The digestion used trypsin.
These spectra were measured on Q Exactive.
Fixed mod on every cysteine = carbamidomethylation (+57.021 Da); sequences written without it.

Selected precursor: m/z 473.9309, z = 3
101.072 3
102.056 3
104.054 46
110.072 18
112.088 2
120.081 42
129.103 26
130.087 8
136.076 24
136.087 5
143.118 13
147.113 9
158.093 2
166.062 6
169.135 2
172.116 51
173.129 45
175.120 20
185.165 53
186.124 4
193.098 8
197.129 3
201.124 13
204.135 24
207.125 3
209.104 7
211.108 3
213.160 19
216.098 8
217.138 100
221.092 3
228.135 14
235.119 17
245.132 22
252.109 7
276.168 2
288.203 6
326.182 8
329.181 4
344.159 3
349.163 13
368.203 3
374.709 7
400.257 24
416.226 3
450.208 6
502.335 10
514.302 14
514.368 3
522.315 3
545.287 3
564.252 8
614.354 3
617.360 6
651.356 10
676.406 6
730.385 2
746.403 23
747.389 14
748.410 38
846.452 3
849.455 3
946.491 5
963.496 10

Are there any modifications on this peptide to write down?
None to report.

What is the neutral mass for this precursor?
Take the m/z, subtract 1.00728, multiply what remains by 3, and you get 1418.771 Da.

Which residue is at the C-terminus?
Lysine, K.

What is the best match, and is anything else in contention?
MLVINTPHNPVGK 0.99

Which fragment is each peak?
M immonium = 104.054 | H immonium = 110.072 | y1-H2O = 129.103 | y1-NH3 = 130.087 | y1 = 147.113 | y2-H2O = 186.124 | y2 = 204.135 | a2 = 217.138 | b2 = 245.132 | y6^2+ = 326.182 | internal INT = 329.181 | internal PHN = 349.163 | y7^2+ = 374.709 | y4 = 400.257 | y8-H2O^2+ = 416.226 | internal NTPH = 450.208 | y5 = 514.302 | internal PHNPV = 545.287 | y6 = 651.356 | y7 = 748.410 | y8 = 849.455 | y9-NH3 = 946.491 | y9 = 963.496

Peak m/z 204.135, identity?
At m/z 204.135 the ion is y2, which denotes the last 2 residues (GK), charge 1+.

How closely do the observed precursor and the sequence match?
The m/z calculates to 473.9307, so the error is +0.3 ppm.